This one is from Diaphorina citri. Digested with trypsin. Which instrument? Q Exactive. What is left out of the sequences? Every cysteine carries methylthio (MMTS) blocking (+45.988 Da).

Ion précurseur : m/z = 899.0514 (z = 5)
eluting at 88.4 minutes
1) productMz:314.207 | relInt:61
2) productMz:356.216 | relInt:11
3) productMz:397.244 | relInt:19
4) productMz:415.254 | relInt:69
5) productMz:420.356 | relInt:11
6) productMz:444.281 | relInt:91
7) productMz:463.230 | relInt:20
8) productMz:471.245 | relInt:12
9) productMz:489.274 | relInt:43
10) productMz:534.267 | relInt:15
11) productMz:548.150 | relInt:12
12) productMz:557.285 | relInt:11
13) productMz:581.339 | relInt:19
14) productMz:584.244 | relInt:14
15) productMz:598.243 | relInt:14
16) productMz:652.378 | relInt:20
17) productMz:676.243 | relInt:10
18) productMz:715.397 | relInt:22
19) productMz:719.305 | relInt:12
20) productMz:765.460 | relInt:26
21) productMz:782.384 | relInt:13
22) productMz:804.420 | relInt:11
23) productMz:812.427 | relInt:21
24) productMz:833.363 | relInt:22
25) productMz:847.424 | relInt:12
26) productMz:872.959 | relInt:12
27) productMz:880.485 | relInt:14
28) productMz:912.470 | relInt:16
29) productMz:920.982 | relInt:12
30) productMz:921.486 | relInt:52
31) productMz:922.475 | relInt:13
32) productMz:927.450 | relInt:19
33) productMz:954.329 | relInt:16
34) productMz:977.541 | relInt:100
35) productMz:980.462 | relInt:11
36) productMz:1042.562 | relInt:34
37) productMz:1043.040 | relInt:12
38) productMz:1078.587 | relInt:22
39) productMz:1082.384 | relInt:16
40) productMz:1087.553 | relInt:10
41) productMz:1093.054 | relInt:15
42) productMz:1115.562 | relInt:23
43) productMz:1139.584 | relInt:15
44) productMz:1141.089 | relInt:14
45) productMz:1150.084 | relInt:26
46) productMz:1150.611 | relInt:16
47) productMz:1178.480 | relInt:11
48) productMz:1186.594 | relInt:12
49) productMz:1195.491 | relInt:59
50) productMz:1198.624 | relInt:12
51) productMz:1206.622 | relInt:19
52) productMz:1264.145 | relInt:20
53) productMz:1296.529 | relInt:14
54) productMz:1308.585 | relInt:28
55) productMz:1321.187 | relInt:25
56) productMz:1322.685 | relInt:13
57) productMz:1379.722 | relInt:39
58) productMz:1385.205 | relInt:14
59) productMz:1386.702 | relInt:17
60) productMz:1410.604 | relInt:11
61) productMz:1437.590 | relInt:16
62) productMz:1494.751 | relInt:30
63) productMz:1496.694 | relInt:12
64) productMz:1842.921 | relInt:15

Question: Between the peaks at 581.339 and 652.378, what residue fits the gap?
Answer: The spacing comes out at 71.039. That corresponds to alanine (A), residue mass 71.037.

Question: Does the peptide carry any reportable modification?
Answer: Yes - deamidation on N27.

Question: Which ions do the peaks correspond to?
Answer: {"444.281": "y4", "581.339": "y5", "652.378": "y6", "765.460": "y7", "880.485": "y8", "977.541": "y9", "489.274": "y9++", "1078.587": "y10", "1379.722": "y13", "1494.751": "y14", "804.420": "y15++", "872.959": "y16++", "921.486": "y17++", "1093.054": "y20++", "1150.084": "y21++", "1206.622": "y22++", "1264.145": "y23++", "1385.205": "y25++", "314.207": "b3", "415.254": "b4", "912.470": "y17-H2O++", "1141.089": "y21-H2O++", "397.244": "b4-H2O", "356.216": "LIE internal", "463.230": "PHIN(deam) internal", "471.245": "IELD internal", "534.267": "PDLAH internal", "548.150": "PDEGC internal", "676.243": "PDEGCK internal"}

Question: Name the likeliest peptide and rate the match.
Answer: {"SLLTPDEGCKYDQLIELDLNTLEPHIN(deam)GPFTPDLAHPISK": "very high, 98%"}

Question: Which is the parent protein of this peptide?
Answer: Aconitate hydratase, mitochondrial (LOC103510188, A0A3Q0IZI1), residues 330 to 369.

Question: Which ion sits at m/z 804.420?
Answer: Assignment for m/z 804.420: y15++, i.e. the last 15 residues (INGPFTPDLAHPISK), charge 2+.